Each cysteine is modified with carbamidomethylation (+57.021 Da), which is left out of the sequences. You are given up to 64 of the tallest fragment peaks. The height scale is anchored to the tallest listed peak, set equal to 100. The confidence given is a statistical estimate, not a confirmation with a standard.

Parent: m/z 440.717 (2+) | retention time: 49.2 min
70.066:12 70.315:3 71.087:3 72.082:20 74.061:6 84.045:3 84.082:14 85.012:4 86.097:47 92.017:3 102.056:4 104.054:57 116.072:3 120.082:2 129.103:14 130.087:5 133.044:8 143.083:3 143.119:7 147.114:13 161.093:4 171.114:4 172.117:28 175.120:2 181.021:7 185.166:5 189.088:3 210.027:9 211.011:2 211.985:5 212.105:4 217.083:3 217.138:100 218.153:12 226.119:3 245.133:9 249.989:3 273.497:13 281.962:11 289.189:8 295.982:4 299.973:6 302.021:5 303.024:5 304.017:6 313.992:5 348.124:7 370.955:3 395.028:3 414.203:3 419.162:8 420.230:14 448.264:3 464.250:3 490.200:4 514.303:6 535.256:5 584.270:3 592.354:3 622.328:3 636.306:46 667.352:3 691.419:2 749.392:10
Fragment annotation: a2+ = 217.138 | imm. M = 104.054 | imm. L/I = 86.097 | y6+ = 636.306 | y1-H2O+ = 129.103 | y4+ = 420.230 | imm. K-NH3 = 84.082 | y1+ = 147.114 | y2+ = 218.153 | y7+ = 749.392 | b2+ = 245.133 | internal-TDMA = 419.162 | y3+ = 289.189 | internal-TDM = 348.124 | imm. T = 74.061 | y1-NH3+ = 130.087 | y5+ = 535.256 | internal-TD-CO = 189.088 | internal-TD = 217.083 | internal-AA = 143.083
Top hit: MITDMAAK (99%)
PTMs: none
Formula: C36H65N9O12S2
Calculated monoisotopic mass: 879.4194 Da
Backbone bonds with an ion: 7 of 7
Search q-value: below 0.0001
Measured neutral mass: 879.419 Da
Residues the ladder does not order: none

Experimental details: Proteins were proteolysed with trypsin. Spectrometer: Q Exactive.